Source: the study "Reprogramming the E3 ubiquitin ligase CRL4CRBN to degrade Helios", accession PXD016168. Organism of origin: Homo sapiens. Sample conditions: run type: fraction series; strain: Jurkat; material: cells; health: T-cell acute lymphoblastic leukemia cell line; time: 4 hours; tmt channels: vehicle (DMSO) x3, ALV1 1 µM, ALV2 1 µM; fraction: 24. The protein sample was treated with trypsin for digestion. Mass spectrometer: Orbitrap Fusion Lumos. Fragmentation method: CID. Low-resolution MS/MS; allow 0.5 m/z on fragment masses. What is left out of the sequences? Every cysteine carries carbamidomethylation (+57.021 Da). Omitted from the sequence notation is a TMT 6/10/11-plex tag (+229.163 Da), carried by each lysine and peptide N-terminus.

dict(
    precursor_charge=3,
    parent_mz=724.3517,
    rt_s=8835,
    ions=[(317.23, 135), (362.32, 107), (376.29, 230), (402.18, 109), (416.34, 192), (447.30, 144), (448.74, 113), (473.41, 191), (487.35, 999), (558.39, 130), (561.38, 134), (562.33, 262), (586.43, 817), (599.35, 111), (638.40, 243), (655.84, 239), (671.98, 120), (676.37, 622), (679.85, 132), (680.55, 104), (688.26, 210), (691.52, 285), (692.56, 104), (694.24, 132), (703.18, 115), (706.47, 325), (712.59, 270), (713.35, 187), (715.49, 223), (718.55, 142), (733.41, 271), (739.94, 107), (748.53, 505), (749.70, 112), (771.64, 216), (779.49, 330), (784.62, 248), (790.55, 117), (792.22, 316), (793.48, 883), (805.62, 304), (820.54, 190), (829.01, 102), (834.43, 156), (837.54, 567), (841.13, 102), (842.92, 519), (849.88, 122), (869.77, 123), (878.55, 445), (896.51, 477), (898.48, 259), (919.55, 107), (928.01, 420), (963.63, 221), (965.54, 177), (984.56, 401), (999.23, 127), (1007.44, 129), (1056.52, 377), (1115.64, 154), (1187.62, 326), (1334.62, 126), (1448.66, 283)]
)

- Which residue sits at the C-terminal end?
  The residue is arginine (R).

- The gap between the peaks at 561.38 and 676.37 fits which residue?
  The gap amounts to 114.99; the matching residue is aspartate (D) at residue mass 115.03.

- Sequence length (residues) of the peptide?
  It contains 17 residues.

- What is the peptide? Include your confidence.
  SLMDGYCMFNHVAVAAR (0.99)

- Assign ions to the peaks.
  {"y3 or b1": 317.23, "y7++": 362.32, "y4": 416.34, "y5": 487.35, "y10++": 558.39, "b3": 561.38, "y6": 586.43, "y11++": 638.40, "b4": 676.37, "y7-NH3": 706.47, "b5-H2O": 715.49, "precursor-H2O+++": 718.55, "b5": 733.41, "y13++": 748.53, "b11-H2O++": 784.62, "b11++": 793.48, "y14++": 805.62, "y8": 837.54, "b12++": 842.92, "b13++": 878.55, "b6": 896.51, "y16++ or b14++": 928.01, "b15++": 963.63, "y9": 984.56, "b16++": 999.23, "b7": 1056.52, "y10": 1115.64, "b8": 1187.62, "b9": 1334.62, "b10": 1448.66}

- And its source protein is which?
  Protein deacetylase HDAC6 (HDAC6, Q9UBN7), residues 220 to 236.

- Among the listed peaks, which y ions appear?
  y4, y5, y6, y7, y8, y9, y10, y11, y13 and y14.

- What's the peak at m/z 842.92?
  Assignment for m/z 842.92: b12++, i.e. the first 12 residues (SLMDGYCMFNHV), charge 2+.

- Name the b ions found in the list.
  b3, b4, b5, b6, b7, b8, b9, b10, b11, b12, b13, b15 and b16.